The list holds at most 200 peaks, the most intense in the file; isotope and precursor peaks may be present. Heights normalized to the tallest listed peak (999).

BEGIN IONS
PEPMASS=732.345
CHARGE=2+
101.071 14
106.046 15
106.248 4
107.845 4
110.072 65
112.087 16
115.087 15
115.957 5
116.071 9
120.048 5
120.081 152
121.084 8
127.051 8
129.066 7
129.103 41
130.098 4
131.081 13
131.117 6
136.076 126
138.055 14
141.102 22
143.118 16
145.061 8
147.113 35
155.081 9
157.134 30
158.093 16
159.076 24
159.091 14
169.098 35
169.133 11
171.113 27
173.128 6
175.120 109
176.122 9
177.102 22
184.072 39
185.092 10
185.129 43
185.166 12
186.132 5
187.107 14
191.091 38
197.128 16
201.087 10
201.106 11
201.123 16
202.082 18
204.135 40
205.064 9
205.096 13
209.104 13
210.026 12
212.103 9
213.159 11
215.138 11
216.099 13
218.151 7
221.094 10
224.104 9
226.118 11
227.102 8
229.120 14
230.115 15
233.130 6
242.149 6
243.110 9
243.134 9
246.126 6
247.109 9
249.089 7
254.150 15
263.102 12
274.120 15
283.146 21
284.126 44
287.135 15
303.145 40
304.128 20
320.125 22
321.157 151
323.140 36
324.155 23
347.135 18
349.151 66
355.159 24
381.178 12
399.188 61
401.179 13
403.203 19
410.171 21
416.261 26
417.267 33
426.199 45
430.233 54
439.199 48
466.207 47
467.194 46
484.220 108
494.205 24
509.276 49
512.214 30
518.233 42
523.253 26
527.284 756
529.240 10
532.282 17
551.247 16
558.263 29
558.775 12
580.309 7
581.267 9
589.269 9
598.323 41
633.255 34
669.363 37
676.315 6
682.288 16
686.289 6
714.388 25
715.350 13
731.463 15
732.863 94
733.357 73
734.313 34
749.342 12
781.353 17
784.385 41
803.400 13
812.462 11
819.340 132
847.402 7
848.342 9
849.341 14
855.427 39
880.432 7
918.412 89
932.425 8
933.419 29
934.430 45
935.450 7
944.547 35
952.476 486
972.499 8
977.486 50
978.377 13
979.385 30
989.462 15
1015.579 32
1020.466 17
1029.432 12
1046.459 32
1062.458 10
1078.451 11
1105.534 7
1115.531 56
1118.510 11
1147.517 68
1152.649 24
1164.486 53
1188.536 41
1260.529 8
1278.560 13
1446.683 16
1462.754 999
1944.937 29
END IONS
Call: GSGFYPADAAPPEGK, probability 0.99
PTMs: none; Chemical formula: C66H94N16O22; Monoisotopic mass: 1462.6729 Da; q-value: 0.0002; Protein's organism: Streptomyces rimosus; Order taken from the database: G1-S2, P12-E13
Fragment annotation:
  120.081 Imm-F
  121.084 Imm-F isotope
  127.051 b2-H2O
  129.103 y1-H2O
  136.076 Imm-Y
  145.061 b2
  147.113 y1
  184.072 b3-H2O
  187.107 y2-NH3
  202.082 b3
  204.135 y2
  284.126 internal PAD
  321.157 a4
  324.155 internal PPE
  349.151 b4
  355.159 internal PADA
  381.178 internal PPEG
  426.199 internal PADAA
  430.233 y4
  484.220 a5
  494.205 b5-H2O
  509.276 y5-H2O
  512.214 b5
  523.253 internal PADAAP
  527.284 y5
  558.263 y11²⁺
  580.309 y6-H2O
  598.323 y6
  669.363 y7
  784.385 y8
  855.427 y9
  935.450 y10-NH3
  952.476 y10
  1115.531 y11

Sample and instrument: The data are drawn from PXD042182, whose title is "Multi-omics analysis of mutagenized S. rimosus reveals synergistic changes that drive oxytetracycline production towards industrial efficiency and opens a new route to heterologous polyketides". The sample analysed here came from Streptomyces rimosus subsp. rimosus. Recorded for this sample: material: cells. Enzyme used for proteolysis: trypsin. For these measurements the instrument was Q Exactive HF. Processing: isotope clusters collapsed and converted to charge 1; other peaks left as measured.